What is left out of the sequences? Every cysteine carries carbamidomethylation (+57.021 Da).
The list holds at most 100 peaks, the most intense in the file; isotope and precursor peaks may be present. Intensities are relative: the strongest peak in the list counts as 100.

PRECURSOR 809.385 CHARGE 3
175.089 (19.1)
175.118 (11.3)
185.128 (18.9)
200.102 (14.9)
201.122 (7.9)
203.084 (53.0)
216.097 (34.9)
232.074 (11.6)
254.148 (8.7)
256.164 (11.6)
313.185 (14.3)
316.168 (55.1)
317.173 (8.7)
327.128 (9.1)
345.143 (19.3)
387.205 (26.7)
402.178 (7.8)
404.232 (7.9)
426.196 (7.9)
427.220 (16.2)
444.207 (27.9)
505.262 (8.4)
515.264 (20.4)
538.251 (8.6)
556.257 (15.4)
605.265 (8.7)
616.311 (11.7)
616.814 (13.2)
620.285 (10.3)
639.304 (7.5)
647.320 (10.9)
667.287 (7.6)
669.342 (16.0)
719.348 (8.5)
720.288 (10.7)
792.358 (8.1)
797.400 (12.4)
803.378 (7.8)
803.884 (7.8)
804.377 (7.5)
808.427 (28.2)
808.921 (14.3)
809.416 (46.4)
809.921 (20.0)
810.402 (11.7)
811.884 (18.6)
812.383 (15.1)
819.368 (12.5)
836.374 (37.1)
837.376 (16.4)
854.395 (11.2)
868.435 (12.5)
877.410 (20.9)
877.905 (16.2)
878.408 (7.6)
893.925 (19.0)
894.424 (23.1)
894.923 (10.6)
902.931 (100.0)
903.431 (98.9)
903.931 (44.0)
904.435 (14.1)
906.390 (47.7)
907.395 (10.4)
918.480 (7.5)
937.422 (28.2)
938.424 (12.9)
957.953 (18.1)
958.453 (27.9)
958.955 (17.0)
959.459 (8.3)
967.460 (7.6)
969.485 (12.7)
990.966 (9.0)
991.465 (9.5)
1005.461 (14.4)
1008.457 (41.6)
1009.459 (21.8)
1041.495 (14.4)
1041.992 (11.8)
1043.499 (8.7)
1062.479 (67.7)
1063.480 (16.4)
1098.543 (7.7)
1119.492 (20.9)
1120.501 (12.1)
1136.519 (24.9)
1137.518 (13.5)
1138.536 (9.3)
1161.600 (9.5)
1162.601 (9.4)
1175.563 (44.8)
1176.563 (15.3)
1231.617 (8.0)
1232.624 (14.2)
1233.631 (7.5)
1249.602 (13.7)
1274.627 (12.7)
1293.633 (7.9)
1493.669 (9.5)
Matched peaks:
mz,ion
175.12,y1
232.07,b2
647.32,y12^2
719.35,y14^2
803.38,p-H2O^3
811.88,y16^2
812.38,y16^2 13C
877.41,y17^2
877.91,y17^2 13C
878.41,y17^2 13C2
990.97,y19^2
991.47,y19^2 13C
1041.50,y20^2
1041.99,y20^2 13C
1293.63,y12
ID: CALTNLMGQGSPCPDHGSALALR
Reliability: 90%
Competing matches: none found
Modified residues: only the fixed ones
Elemental formula: C99H164N32O33S3
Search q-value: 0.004
Stretches of unproven order: C1-A2, N5-L6, G8-Q9, G10-S11, P12-L22

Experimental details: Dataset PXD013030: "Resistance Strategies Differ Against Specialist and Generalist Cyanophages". Sample details: organism: Synechococcus; treatment: cyanophage infection. The protease here was trypsin. Fragment spectra were generated by HCD and measured on Q Exactive.